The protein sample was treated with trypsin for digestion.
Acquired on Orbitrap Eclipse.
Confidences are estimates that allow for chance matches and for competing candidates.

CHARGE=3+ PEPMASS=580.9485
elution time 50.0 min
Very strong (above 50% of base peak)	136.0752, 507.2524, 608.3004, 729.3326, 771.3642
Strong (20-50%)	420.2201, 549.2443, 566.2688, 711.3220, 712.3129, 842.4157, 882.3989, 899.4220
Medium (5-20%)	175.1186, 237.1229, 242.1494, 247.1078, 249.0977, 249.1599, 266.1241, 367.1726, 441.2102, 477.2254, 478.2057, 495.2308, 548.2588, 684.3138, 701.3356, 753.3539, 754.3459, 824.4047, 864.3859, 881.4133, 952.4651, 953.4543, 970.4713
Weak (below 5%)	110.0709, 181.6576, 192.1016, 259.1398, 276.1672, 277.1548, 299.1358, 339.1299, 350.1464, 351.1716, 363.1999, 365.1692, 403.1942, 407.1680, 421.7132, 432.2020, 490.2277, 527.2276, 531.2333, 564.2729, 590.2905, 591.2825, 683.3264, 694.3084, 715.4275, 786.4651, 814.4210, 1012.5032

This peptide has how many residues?
Residue count: 16.

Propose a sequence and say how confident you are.
QHTGAAYLQYTSGSTR
Match confidence: 99%

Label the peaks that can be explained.
110.0709 is immonium H, 136.0752 is immonium Y, 175.1186 is y1, 242.1494 is LQ internal, 249.0977 is b2-NH3, 249.1599 is YL-CO internal, 259.1398 is y2-NH3, 266.1241 is b2, 276.1672 is y2, 277.1548 is YL internal, 350.1464 is b3-NH3, 363.1999 is y3, 365.1692 is b7²⁺, 367.1726 is b3, 403.1942 is y4-NH3, 407.1680 is b4-NH3, 420.2201 is y4, 421.7132 is b8²⁺, 441.2102 is y8-H2O²⁺, 477.2254 is b5-H2O, 478.2057 is b5-NH3, 490.2277 is y5-NH3, 495.2308 is b5, 507.2524 is y5, 548.2588 is b6-H2O, 549.2443 is b6-NH3, 566.2688 is b6, 590.2905 is y6-H2O, 608.3004 is y6, 701.3356 is a7, 711.3220 is b7-H2O, 729.3326 is b7, 753.3539 is y7-H2O, 771.3642 is y7, 814.4210 is a8, 824.4047 is b8-H2O, 842.4157 is b8, 881.4133 is y8-H2O, 882.3989 is y8-NH3, 899.4220 is y8, 952.4651 is b9-H2O, 953.4543 is b9-NH3, 970.4713 is b9, 1012.5032 is y9

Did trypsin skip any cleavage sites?
None.

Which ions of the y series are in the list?
y1, y2, y3, y4, y5, y6, y7, y8 and y9.

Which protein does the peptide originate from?
Long-chain-fatty-acid--AMP ligase FadD26 (fadD26, P9WQ43), residues 163 to 178.